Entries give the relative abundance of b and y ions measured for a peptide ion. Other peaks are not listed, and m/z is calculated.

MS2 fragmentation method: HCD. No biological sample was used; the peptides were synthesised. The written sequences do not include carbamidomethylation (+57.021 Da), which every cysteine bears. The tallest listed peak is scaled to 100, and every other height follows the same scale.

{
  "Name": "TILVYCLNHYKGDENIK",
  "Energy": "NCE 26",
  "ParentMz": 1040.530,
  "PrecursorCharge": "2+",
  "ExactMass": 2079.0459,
  "peakList": [[328.223,100,"b_3"],[967.477,100,"b_16²⁺"],[215.139,67,"b_2"],[503.282,67,"y_4"],[675.331,67,"y_6"],[827.388,67,"y_13²⁺"],[933.464,67,"y_15²⁺"],[427.292,33,"b_4"],[876.922,33,"y_14²⁺"],[966.489,33,"y_8"],[1217.591,33,"y_10"]]
}

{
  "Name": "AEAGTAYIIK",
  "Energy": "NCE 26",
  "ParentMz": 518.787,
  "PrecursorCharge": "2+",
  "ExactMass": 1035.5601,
  "peakList": [[836.488,100,"y_8"],[201.087,72,"b_2"],[765.451,34,"y_7"],[272.124,10,"b_3"],[607.381,8,"y_5"],[708.429,8,"y_6"],[147.113,5,"y_1"],[260.197,5,"y_2"],[536.344,5,"y_4"],[373.281,4,"y_3"],[965.530,2,"y_9"],[329.146,1,"b_4"]]
}

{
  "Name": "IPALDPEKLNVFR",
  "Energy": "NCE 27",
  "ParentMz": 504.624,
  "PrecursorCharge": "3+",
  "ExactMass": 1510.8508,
  "peakList": [[699.891,100,"y_12²⁺"],[501.790,92,"y_8²⁺"],[651.364,63,"y_11²⁺"],[615.846,27,"y_10²⁺"],[559.304,16,"y_9²⁺"],[535.299,12,"y_4"],[648.383,12,"y_5"],[510.292,10,"b_5"],[211.144,8,"b_2"],[282.181,8,"b_3"],[1002.573,8,"y_8"],[388.742,4,"y_6²⁺"],[421.256,4,"y_3"],[776.478,4,"y_6"],[322.187,2,"y_2"],[736.388,2,"b_7"]]
}

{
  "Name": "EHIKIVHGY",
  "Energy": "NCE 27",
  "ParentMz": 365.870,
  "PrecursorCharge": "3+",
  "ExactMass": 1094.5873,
  "peakList": [[182.081,100,"y_1"],[457.764,88,"b_8²⁺"],[376.162,81,"y_3"],[475.230,77,"y_4"],[239.103,72,"y_2"],[267.109,70,"b_2"],[358.708,51,"y_6²⁺"],[588.314,51,"y_5"],[380.193,37,"b_3"],[415.250,37,"y_7²⁺"],[483.780,37,"y_8²⁺"],[716.409,21,"y_6"],[294.661,14,"y_5²⁺"],[429.253,9,"b_7²⁺"],[508.288,5,"b_4"],[621.372,2,"b_5"]]
}

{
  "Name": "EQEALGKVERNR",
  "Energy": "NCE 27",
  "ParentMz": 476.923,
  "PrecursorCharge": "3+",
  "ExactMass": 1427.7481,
  "peakList": [[586.331,100,"y_10²⁺"],[521.809,54,"y_9²⁺"],[429.749,51,"y_7²⁺"],[486.291,38,"y_8²⁺"],[428.232,11,"b_8²⁺"],[258.108,6,"b_2"],[650.360,5,"y_11²⁺"],[337.191,3,"y_5²⁺"],[401.238,3,"y_6²⁺"]]
}

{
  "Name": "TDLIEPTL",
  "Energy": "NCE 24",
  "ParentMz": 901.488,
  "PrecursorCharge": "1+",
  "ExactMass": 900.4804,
  "peakList": [[330.202,100,"y_3"],[572.293,66,"b_5"],[459.245,23,"y_4"],[443.250,20,"b_4"],[330.166,15,"b_3"],[233.150,7,"y_2"],[770.393,6,"b_7"],[669.345,3,"b_6"],[685.413,2,"y_6"]]
}

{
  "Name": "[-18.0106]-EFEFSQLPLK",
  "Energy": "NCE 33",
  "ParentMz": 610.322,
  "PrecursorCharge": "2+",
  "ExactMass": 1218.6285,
  "peakList": [[357.250,100,"y_3"],[685.424,74,"y_6"],[388.150,35,"b_3"],[147.113,34,"y_1"],[832.493,33,"y_7"],[259.108,27,"b_2"],[470.334,22,"y_4"],[598.392,14,"y_5"],[260.197,10,"y_2"],[535.219,9,"b_4"],[622.251,7,"b_5"],[961.535,6,"y_8"]]
}

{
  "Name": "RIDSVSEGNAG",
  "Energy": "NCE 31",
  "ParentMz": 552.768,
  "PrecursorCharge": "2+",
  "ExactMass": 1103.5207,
  "peakList": [[958.459,100,"b_9"],[844.416,93,"b_8"],[571.320,89,"b_5"],[787.394,76,"b_7"],[658.352,57,"b_6"],[515.252,53,"b_10²⁺"],[472.251,33,"b_4"],[147.076,30,"y_2"],[385.219,26,"b_3"],[261.119,5,"y_3"],[270.192,5,"b_2"]]
}

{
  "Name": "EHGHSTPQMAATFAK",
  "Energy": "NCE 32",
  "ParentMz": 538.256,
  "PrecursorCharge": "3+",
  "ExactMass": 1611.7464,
  "peakList": [[739.381,100,"y_7"],[608.340,88,"y_6"],[482.750,80,"y_9²⁺"],[537.303,47,"y_5"],[437.694,36,"b_8²⁺"],[147.113,32,"y_1"],[649.269,30,"b_6"],[218.150,27,"y_2"],[466.266,27,"y_4"],[867.439,24,"y_8"],[365.218,23,"y_3"],[964.492,23,"y_9"],[461.189,22,"b_4"],[267.109,18,"b_2"],[874.380,16,"b_8"],[548.221,12,"b_5"],[503.214,11,"b_9²⁺"],[373.664,8,"b_7²⁺"],[324.130,7,"b_3"],[325.138,7,"b_6²⁺"],[231.098,5,"b_4²⁺"],[274.614,5,"b_5²⁺"],[183.113,4,"y_3²⁺"],[538.733,4,"b_10²⁺"],[533.273,3,"y_10²⁺"],[574.251,3,"b_11²⁺"],[370.194,2,"y_7²⁺"],[624.775,2,"b_12²⁺"],[746.322,2,"b_7"],[1005.421,2,"b_9"],[1152.572,2,"y_11"],[673.830,1,"y_13²⁺"]]
}

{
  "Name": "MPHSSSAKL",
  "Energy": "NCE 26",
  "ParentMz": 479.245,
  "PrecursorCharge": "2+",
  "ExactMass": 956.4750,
  "peakList": [[365.198,100,"y_7²⁺"],[413.725,24,"y_8²⁺"],[698.293,13,"b_7"],[729.389,13,"y_7"],[826.442,11,"y_8"],[592.330,8,"y_6"],[366.159,4,"b_3"],[505.298,4,"y_5"],[132.102,3,"y_1"],[260.197,3,"y_2"],[229.101,2,"b_2"]]
}

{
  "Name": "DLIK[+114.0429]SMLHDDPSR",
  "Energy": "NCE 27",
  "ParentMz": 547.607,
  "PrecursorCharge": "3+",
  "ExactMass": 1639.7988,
  "peakList": [[650.309,100,"y_10²⁺"],[706.851,81,"y_11²⁺"],[529.240,39,"y_9²⁺"],[229.118,33,"b_2"],[359.204,33,"y_3"],[589.258,10,"y_5"],[726.317,10,"y_6"],[363.662,8,"y_6²⁺"],[1057.473,7,"y_9"],[474.231,6,"y_4"],[485.724,6,"y_8²⁺"],[342.202,5,"b_3"],[420.204,5,"y_7²⁺"],[641.808,5,"b_10²⁺"],[175.119,3,"y_1"],[839.401,3,"y_7"],[970.441,3,"y_8"],[584.340,2,"b_4"],[763.393,2,"y_12²⁺"]]
}

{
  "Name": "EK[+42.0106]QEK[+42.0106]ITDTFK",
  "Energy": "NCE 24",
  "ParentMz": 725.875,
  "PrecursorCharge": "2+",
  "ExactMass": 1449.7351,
  "peakList": [[611.304,100,"y_5"],[724.388,69,"y_6"],[1151.594,68,"y_9"],[1023.536,56,"y_8"],[894.493,46,"y_7"],[300.155,32,"b_2"],[576.301,31,"y_9²⁺"],[510.256,29,"y_4"],[395.229,18,"y_3"],[428.214,18,"b_3"],[294.181,14,"y_2"],[661.354,14,"y_10²⁺"],[147.113,9,"y_1"],[727.362,8,"b_5"],[840.446,8,"b_6"],[557.257,5,"b_4"],[941.494,3,"b_7"],[512.271,2,"y_8²⁺"],[1056.521,2,"b_8"],[447.750,1,"y_7²⁺"],[1157.568,1,"b_9"]]
}

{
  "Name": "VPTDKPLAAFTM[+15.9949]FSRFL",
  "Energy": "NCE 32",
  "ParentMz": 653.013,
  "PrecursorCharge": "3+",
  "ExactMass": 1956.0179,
  "peakList": [[669.372,100,"y_5"],[816.407,50,"y_6"],[522.303,49,"y_4"],[917.455,45,"y_7"],[197.128,23,"b_2"],[893.509,19,"b_9"],[459.231,18,"y_7²⁺"],[1064.523,14,"y_8"],[435.271,12,"y_3"],[541.298,10,"b_5"],[822.472,10,"b_8"],[929.482,10,"y_16²⁺"],[408.707,9,"y_6²⁺"],[1135.560,9,"y_9"],[279.170,8,"y_2"],[413.203,8,"b_4"],[1206.598,7,"y_10"],[411.740,6,"b_8²⁺"],[447.258,6,"b_9²⁺"],[880.956,6,"y_15²⁺"],[132.102,5,"y_1"],[751.435,5,"b_7"],[1040.578,5,"b_10"],[708.871,4,"y_12²⁺"],[772.918,4,"y_13²⁺"],[830.432,4,"y_14²⁺"],[298.176,3,"b_3"],[335.190,3,"y_5²⁺"],[520.792,3,"b_10²⁺"],[532.765,3,"y_8²⁺"],[638.351,3,"b_6"],[376.221,2,"b_7²⁺"],[571.316,2,"b_11²⁺"],[660.344,2,"y_11²⁺"],[839.935,2,"b_15²⁺"]]
}

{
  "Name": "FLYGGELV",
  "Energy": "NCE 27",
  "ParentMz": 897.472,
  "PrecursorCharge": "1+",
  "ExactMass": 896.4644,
  "peakList": [[667.309,100,"b_6"],[261.160,67,"b_2"],[780.393,54,"b_7"],[637.319,44,"y_6"],[231.170,23,"y_2"],[424.223,22,"b_3"]]
}